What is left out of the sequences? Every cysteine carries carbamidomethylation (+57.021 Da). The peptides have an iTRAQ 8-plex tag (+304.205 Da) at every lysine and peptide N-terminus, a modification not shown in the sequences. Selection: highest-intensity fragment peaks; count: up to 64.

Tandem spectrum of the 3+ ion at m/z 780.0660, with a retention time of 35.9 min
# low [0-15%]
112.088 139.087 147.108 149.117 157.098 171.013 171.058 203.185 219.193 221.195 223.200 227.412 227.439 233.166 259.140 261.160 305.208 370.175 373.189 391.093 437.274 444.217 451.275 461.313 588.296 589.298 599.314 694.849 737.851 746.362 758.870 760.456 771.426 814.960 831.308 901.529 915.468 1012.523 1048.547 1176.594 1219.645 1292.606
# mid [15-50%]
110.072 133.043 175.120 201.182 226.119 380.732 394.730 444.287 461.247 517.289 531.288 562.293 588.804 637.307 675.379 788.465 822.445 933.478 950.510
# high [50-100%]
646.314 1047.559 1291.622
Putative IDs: {"RPTEICDDPQFITGGATR": "99%"}
Calculated mass: 2337.1690 Da
Precursor mass error: +3.1 ppm
Share of listed intensity explained: 70%
Bond coverage: 12 of 17
Protein: Calpain-2 catalytic subunit (CAPN2, A0A452F4J5)
Position in protein: 77-94
Taxon: Capra hircus
Measured neutral mass: 2337.176 Da
Residues whose order the peaks leave open: P2-E4, G14-T17
What each peak is: 646.31 b(8)++ | 1047.56 y(10) | 1291.62 b(8) | 588.80 b(7)++ | 562.29 y(6) | 675.38 y(7) | 822.45 y(8) | 394.73 b(4)++ | 226.12 internal PQ | 788.47 b(4) | 461.25 y(5) | 175.12 y(1) | 531.29 b(6)++ | 950.51 y(9) | 133.04 imm C(cam) | 933.48 y(9)-NH3 | 637.31 b(8)-H2O++ | 373.19 internal PQF | 461.31 b(1) | 1176.59 b(7) | 259.14 y(2)-NH3 | 760.46 a(4) | 391.09 internal CDD | 451.28 b(5)++ | 901.53 b(5) | 771.43 b(4)-NH3 | 444.22 y(5)-NH3 | 758.87 b(10)++ | 694.85 b(9)++ | 261.16 internal FI | 233.17 internal FI-CO | 112.09 imm R-NH3

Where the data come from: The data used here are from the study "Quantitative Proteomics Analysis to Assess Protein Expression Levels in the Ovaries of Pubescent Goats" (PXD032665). Material from Capra hircus was analysed. Recorded for this sample: strain: Anhui white goat; material: ovary; itraq mix: prepubertal and pubertal ovaries. The proteins were cleaved with trypsin. The mass spectrometer used for acquisition was Q Exactive HF.